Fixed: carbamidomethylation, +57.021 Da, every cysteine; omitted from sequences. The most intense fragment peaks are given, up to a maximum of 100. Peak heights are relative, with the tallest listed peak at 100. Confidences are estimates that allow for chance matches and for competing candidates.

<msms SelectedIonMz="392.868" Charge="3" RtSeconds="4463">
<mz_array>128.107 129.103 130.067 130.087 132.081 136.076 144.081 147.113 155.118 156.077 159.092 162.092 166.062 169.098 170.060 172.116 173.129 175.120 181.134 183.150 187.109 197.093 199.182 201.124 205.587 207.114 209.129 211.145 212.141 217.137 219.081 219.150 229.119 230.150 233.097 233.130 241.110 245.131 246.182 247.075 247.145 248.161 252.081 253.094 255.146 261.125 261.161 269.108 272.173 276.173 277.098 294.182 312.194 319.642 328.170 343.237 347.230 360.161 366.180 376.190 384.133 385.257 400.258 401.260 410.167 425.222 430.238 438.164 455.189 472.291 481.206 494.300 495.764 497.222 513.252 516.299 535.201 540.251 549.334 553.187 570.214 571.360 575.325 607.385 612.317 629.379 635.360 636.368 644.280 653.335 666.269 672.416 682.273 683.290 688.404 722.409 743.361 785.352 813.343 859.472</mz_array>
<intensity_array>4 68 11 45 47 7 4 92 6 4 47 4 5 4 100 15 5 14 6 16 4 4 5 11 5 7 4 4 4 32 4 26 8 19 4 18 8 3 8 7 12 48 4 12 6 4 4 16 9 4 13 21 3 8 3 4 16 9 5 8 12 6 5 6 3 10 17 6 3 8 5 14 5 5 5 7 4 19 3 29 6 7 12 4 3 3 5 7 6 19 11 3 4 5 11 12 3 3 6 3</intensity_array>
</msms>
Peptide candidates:
* WMHDLFVTK (0.99)
PTMs: none; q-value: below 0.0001; Protein: Phospholipid/glycerol acyltransferase domain-containing protein (A0A8R1WKN9); Taxon: Bombyx mori; Residues the ladder does not order: none
Fragment matches: 147.113 -> y1; 129.103 -> y1-H2O; 248.161 -> y2; 159.092 -> immonium W; 130.087 -> y1-NH3; 230.150 -> y2-H2O; 430.238 -> y7^2; 347.230 -> y3; 494.300 -> y4; 722.409 -> y6; 384.133 -> internal MHD; 376.190 -> internal DLF; 570.214 -> b4; 497.222 -> internal MHDL; 683.290 -> b5; 495.764 -> y8^2; 366.180 -> internal HDL; 607.385 -> y5; 859.472 -> y7; 455.189 -> b3

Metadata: The specimen is from Bombyx mori. Conditions of this sample: material: whole animal; time: pupa, day 3 post-pupation; stage: pupa. Digestion enzyme: trypsin. Spectra were acquired by HCD fragmentation; the instrument was Orbitrap Exploris 480.